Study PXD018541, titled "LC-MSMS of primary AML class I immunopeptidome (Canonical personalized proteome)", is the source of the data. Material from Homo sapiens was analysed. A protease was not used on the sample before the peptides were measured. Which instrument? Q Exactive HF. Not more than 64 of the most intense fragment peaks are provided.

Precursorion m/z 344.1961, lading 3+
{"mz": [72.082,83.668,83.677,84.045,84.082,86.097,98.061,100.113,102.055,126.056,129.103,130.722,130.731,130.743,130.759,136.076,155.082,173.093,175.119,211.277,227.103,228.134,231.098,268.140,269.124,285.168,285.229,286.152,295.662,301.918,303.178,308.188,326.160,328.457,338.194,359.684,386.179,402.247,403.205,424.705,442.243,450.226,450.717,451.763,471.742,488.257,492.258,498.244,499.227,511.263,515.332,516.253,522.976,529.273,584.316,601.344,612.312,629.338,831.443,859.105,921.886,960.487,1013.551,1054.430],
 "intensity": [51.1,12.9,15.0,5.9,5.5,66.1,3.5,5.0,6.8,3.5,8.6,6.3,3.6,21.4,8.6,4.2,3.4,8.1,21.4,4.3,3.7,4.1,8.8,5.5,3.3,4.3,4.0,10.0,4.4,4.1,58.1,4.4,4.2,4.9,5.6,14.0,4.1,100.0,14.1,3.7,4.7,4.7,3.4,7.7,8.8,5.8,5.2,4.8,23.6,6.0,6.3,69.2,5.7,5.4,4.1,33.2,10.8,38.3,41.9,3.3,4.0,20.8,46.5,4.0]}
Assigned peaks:
175.119	y1 +R
303.178	y2 +Q
402.247	y3 +V
515.332	y4 +L
451.763	y8^2
285.168	b2 +QR
516.253	b5 +SSG
629.338	b6 +L
286.152	y2-NH3
268.140	b2-NH3
498.244	b5-H2O
499.227	b5-NH3
612.312	b6-NH3
488.257	a5
601.344	a6
338.194	prec-H2O^3
228.134	internal-VQ
72.082	imm. V
84.045	imm. Q-NH3
86.097	imm. L/I
Putative peptide: QRSSGLVQR
Confidence in the match: secure
Other possibilities: none
PTMs: none | Chemical formula: C41H75N17O14 | Precursor error: -1.4 ppm | Cleavages seen: 6 of 8 | Protein: Golgi phosphoprotein 3 (GOLPH3, Q9H4A6) | Protein's organism: Homo sapiens | Measured neutral mass: 1029.566 Da | Order not shown by the fragments: S3-G5